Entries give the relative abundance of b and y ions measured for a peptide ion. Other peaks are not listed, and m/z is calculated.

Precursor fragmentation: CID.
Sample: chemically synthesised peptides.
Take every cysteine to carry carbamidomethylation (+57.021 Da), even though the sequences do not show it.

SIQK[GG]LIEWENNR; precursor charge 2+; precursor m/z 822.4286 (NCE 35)
289.1619 3 y2
329.1819 4 b3
403.2048 24 y3
532.2474 45 y4
571.3198 11 b4
621.3299 1 b9++
658.3413 11 y9++
684.4039 31 b5
718.3267 90 y5
722.3706 30 y10++
735.3728 2 b11++
797.4880 50 b6
847.3693 100 y6
926.5306 39 b7
960.4534 72 y7
1073.5375 46 y8
1112.6099 24 b8
1241.6525 13 b9
1315.6753 12 y9
1355.6954 4 b10
1443.7339 3 y10
1469.7383 4 b11

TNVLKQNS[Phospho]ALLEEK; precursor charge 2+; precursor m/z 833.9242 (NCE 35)
276.1554 37 y2
315.1663 78 b3
399.7271 8 b7++
405.1980 49 y3
428.2504 47 b4
435.2044 2 y7++
483.2262 12 b8++
492.2259 2 y8++
518.2820 88 y4
556.3453 20 b5
575.2868 10 b10++
620.3027 24 y10++
631.3661 72 y5
676.8447 39 y11++
684.4039 66 b6
696.3502 25 b12++
702.4033 100 y6
726.3789 56 y12++
760.8715 88 b13++
783.4004 19 y13++
798.4468 93 b7
869.4016 37 y7
965.4452 17 b8
983.4445 38 y8
1036.4823 53 b9
1111.5031 4 y9
1149.5664 45 b10
1239.5980 61 y10
1262.6504 76 b11
1352.6821 28 y11
1391.6930 43 b12
1451.7505 3 y12
1520.7356 29 b13

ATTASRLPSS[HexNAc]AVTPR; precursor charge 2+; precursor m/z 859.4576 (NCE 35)
272.1717 24 y2
345.1768 3 b4
351.2007 4 b7++
373.2194 17 y3
399.7271 9 b8++
432.2089 4 b5
443.2431 1 b9++
472.2878 15 y4
509.2642 2 y8++
543.3250 26 y5
565.8062 2 y9++
588.3100 100 b6
623.8173 4 b11++
673.3515 8 b12++
687.3728 15 y11++
701.3940 23 b7
722.8914 28 y12++
723.8754 4 b13++
772.4017 13 b14++
773.4152 22 y13++
798.4468 9 b8
823.9390 16 y14++
833.4363 3 y6
885.4789 4 b9
920.4683 2 y7
1017.5211 5 y8
1130.6052 4 y9
1175.5902 9 b10
1246.6273 26 b11
1345.6958 48 b12
1444.7754 2 y12
1446.7434 74 b13
1543.7963 16 b14

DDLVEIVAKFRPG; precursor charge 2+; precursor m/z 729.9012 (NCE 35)
329.1932 6 y3
344.1452 11 b3
443.2137 5 b4
444.2767 4 y8++
476.2616 21 y4
508.7980 8 y9++
558.3322 10 y10++
565.8082 1 b10++
572.2562 14 b5
604.3566 18 y5
614.8743 18 y11++
643.8588 100 b11++
672.3877 15 y12++
675.3937 31 y6
685.3403 14 b6
692.3852 2 b12++
774.4621 28 y7
784.4087 7 b7
855.4458 4 b8
887.5461 18 y8
1016.5887 24 y9
1115.6571 4 y10
1130.6093 5 b10
1286.7103 4 b11

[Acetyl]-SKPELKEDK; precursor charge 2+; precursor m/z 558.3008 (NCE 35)
242.6237 1 b4++
258.1448 3 b2
262.1397 17 y2
355.1976 2 b3
391.1823 3 y3
429.7320 9 y7++
484.2402 7 b4
485.2480 14 b8++
493.7795 21 y8++
519.2773 7 y4
597.3243 5 b5
632.3614 9 y5
725.4192 5 b6
761.4039 4 y6
854.4618 14 b7
858.4567 100 y7
969.4888 13 b8

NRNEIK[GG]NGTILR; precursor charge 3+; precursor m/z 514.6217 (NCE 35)
175.1190 8 y1
201.1472 3 y3++
257.6221 4 b4++
271.1513 13 b2
288.2030 12 y2
314.1641 4 b5++
337.2032 2 y6++
385.1942 20 b3
401.2871 26 y3
435.2330 69 b6++
458.2722 50 y7++
492.2545 33 b7++
502.3347 3 y4
514.2368 3 b4
514.8142 2 y8++
559.3562 56 y5
571.2891 7 b9++
579.3355 3 y9++
627.3209 100 b5
627.8311 35 b10++
636.3569 2 y10++
673.3992 93 y6
684.3731 10 b11++
714.4075 15 y11++
869.4588 6 b6
915.5370 12 y7

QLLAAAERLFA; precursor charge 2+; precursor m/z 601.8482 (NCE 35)
237.1234 15 y2
242.1499 6 b2
355.2340 13 b3
426.2711 6 b4
427.2481 6 b8++
481.2769 6 y9++
483.7902 38 b9++
497.3082 6 b5
506.3085 11 y4
537.8190 4 y10++
557.3244 100 b10++
568.3453 6 b6
635.3511 17 y5
697.3879 4 b7
706.3882 32 y6
777.4254 30 y7
848.4625 28 y8
853.4890 6 b8
961.5466 19 y9
966.5731 32 b9

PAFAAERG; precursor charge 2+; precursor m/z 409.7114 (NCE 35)
169.0972 26 b2
232.1404 2 y2
316.1656 17 b3
325.6665 3 y6++
361.1830 8 y3
372.1954 6 b7++
387.2027 13 b4
432.2201 29 y4
458.2398 4 b5
503.2572 39 y5
650.3256 100 y6
721.3628 22 y7

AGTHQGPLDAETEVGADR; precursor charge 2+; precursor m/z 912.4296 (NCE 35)
361.1830 1 y3
367.1725 8 b4
418.2045 11 y4
495.2310 26 b5
517.2729 16 y5
552.2525 11 b6
646.3155 5 y6
649.3052 1 b7
729.3470 7 y14++
747.3632 20 y7
762.3893 7 b8
797.8764 48 y15++
848.4003 14 y16++
876.4058 11 y8
877.4163 46 b9
947.4429 63 y9
948.4534 28 b10
1062.4698 16 y10
1077.4960 14 b11
1175.5538 2 y11
1178.5437 2 b12
1272.6067 38 y12
1307.5862 11 b13
1329.6281 100 y13
1406.6547 14 b14
1457.6866 13 y14
1463.6761 1 b15
1534.7133 2 b16
1649.7401 9 b17

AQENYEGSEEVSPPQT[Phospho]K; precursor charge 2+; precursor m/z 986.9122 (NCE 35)
329.1456 1 b3
443.1885 1 b4
483.2206 3 y8++
553.2382 17 y4
606.2518 7 b5
650.2909 100 y5
684.2900 2 y12++
735.2944 7 b6
737.3229 63 y6
765.8216 2 y13++
792.3159 4 b7
822.8431 3 y14++
836.3914 12 y7
879.3479 4 b8
887.3644 5 y15++
951.3937 7 y16++
965.4340 11 y8
1008.3905 5 b9
1094.4766 2 y9
1137.4331 6 b10
1181.5085 4 y10
1236.5015 29 b11
1238.5300 27 y11
1323.5336 45 b12
1367.5726 6 y12
1420.5863 2 b13
1530.6360 4 y13
1644.6788 4 y14
1645.6976 1 b15